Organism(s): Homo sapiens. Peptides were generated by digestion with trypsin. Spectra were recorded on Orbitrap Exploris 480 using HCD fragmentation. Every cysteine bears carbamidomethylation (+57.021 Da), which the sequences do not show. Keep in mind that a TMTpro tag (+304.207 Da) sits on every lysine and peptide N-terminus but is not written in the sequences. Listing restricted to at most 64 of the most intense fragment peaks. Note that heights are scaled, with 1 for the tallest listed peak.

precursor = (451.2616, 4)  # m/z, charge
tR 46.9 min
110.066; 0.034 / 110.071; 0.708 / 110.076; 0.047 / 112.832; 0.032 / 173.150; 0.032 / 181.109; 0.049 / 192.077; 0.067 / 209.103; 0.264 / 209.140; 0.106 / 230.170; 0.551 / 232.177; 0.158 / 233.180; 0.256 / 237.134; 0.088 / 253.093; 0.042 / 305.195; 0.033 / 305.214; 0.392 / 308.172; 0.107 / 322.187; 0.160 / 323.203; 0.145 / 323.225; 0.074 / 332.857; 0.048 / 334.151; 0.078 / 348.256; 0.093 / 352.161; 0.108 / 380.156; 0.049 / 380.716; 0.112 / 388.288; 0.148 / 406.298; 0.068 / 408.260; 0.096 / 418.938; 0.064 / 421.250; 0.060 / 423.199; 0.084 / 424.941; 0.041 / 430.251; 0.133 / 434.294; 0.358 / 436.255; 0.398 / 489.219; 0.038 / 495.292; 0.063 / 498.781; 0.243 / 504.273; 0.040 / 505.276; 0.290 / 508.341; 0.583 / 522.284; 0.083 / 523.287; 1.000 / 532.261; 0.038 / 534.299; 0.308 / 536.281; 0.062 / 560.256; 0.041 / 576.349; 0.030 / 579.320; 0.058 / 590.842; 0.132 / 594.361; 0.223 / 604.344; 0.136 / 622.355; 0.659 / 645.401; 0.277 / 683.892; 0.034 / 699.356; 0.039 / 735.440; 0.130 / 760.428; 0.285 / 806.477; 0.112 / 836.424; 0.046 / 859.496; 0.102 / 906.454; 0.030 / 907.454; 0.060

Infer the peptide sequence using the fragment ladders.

Precursor (4+) at m/z 451.2616: neutral mass 1801.017 Da.

Beginning at water plus a proton (19.018), read the y ions from the C-terminus:
y2 508.341: +489.323 = possibly G + K(+304.21) (order not shown)
y3 645.401: +137.060 = H
y4 760.428: +115.027 = D
y5 859.496: +99.068 = V
Step from the last y ion to MH+: 942.53 = a stretch that the mass alone does not identify

The b ladder begins at 1.007 (a proton) and is read from the N-terminus:
b1 436.255: +435.248 = M with the terminal +304.21
b2 523.287: +87.032 = S
b3 622.355: +99.068 = V
b4 735.440: +113.085 = L/I
b5 806.477: +71.037 = A

Between the cleavages of b 806.477 and y 859.496, by the precursor mass: 137.06 = H

So far the sequence reads MSVLAHVDH(489.323 Da), with masses in place of the unread parts. I and L are not distinguished.

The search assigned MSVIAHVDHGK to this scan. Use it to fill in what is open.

489.323: GK[TMTpro], 489.324 by calculation
Calculated mass 1801.017 Da; observed 1801.017 Da.

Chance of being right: 99%
Assignments: 523.287 = b2; 110.071 = Imm-H; 622.355 = b3; 508.341 = y2; 436.255 = b1; 305.214 = tag ion; 434.294 = y1-NH3; 534.299 = y7^2+; 505.276 = b2-H2O; 760.428 = y4; 645.401 = y3; 209.103 = int. AH; 498.781 = y6^2+; 594.361 = a3; 322.187 = int. IAH; 323.203 = y3^2+; 604.344 = b3-H2O; 430.251 = y5^2+; 590.842 = y8^2+; 735.440 = b4; 380.716 = y4^2+; 806.477 = b5; 352.161 = int. HVD; 308.172 = int. AHV; 209.140 = int. HV-CO; 859.496 = y5; 408.260 = a1; 237.134 = int. HV; 423.199 = int. AHVD; 495.292 = a2; 421.250 = y5-H2O^2+; 579.320 = b8^2+; 181.109 = int. AH-CO; 332.857 = y6^3+; 253.093 = int. DH; 489.219 = int. HVDH; 683.892 = y10^2+